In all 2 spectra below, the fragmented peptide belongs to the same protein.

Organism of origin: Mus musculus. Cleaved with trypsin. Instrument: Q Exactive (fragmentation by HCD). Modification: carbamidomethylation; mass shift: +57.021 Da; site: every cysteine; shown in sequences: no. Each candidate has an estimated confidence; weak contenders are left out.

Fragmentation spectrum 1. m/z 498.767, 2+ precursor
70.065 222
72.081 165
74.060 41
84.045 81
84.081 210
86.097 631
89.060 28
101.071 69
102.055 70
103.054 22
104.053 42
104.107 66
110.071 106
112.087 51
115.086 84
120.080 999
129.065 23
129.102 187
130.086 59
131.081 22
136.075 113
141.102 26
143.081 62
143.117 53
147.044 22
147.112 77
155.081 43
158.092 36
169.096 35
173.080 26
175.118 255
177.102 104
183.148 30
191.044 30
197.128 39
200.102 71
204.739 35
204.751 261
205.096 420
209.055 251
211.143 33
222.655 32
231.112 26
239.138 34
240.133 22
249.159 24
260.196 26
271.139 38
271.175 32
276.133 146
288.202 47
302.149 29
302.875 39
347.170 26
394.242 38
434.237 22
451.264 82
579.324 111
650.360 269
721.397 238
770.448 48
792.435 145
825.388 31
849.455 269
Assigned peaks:
m/z 175.118: y1 +R
m/z 288.202: y2 +L
m/z 451.264: y3 +Y
m/z 579.324: y4 +Q
m/z 650.360: y5 +A
m/z 721.397: y6 +A
m/z 792.435: y7 +A
m/z 849.455: y8 +G
m/z 205.096: b2 +FG
m/z 276.133: b3 +A
m/z 347.170: b4 +A
m/z 158.092: y1-NH3
m/z 271.175: y2-NH3
m/z 434.237: y3-NH3
m/z 177.102: a2
m/z 115.086: int. AA-CO
m/z 129.065: int. GA
m/z 143.081: int. AA
m/z 200.102: int. AQ
m/z 271.139: int. AAQ
m/z 84.045: imm Q-NH3
m/z 86.097: imm L/I
m/z 101.071: imm Q
m/z 112.087: imm R-NH3
m/z 120.080: imm F
m/z 136.075: imm Y
Top candidate: FGAAAQYLR (0.99)

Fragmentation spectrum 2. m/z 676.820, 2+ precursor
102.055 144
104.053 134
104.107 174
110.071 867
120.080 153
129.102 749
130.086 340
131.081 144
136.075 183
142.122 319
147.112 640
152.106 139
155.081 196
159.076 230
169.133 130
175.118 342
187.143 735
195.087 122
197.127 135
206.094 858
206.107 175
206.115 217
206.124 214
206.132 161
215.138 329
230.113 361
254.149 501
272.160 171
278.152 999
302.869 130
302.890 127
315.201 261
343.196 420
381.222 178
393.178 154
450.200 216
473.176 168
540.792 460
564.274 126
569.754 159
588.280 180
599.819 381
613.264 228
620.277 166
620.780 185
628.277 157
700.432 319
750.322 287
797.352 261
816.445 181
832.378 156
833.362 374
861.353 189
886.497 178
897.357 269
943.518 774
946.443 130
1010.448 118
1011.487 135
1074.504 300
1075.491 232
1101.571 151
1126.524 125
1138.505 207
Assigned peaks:
m/z 147.112: y1 +K
m/z 278.152: y2 +M
m/z 393.178: y3 +N(+0.98)
m/z 450.200: y4 +G
m/z 613.264: y5 +Y
m/z 750.322: y6 +H
m/z 897.357: y7 +M(+15.99)
m/z 1010.448: y8 +I
m/z 1138.505: y10 +GA
m/z 569.754: y10++
m/z 620.277: y11++ +T
m/z 215.138: b2 +LT
m/z 272.160: b3 +G
m/z 343.196: b4 +A
m/z 1075.491: b10
m/z 129.102: y1-H2O
m/z 130.086: y1-NH3
m/z 833.362: y7-CH4SO
m/z 946.443: y8-CH4SO
m/z 1074.504: y10-CH4SO
m/z 588.280: y11-CH4SO++
m/z 197.127: b2-H2O
m/z 254.149: b3-H2O
m/z 1011.487: b10-CH4SO
m/z 187.143: a2
m/z 315.201: a4
m/z 131.081: int. TG-CO
m/z 159.076: int. TG
m/z 230.113: int. TGA
m/z 473.176: int. HYGN(+0.98)
m/z 104.053: imm M
m/z 110.071: imm H
m/z 136.075: imm Y
m/z 620.780: y11++ iso1
Top candidate: LTGAIM(+15.99)HYGN(+0.98)MK (0.99)

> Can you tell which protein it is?
Myosin-6 (Myh6, Q02566).